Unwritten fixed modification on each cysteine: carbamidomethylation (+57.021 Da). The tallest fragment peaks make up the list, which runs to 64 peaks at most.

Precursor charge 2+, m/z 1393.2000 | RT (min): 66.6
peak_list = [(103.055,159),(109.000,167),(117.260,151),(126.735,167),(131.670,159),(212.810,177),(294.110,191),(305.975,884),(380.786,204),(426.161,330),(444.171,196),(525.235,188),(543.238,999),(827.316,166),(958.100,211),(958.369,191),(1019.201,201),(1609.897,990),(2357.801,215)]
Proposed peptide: (+42.01)-DATNVGDEGGFAPNILENKEGLELLK
Posterior probability: 0.40
Precursor neutral mass: 2784.385 Da
Fragment ions:
1609.897  y14
444.171  b4
543.238  b5
958.369  b10
426.161  b4-H2O
525.235  b5-H2O
827.316  b8-NH3

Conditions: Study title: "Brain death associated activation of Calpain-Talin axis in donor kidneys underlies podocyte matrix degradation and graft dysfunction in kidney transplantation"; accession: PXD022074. Material from Homo sapiens was analysed. Sample details: run type: fraction series; material: kidney cortex biopsy, pooled; fraction: gel slice 14. Proteolysis: trypsin. MS instrument: Q Exactive HF.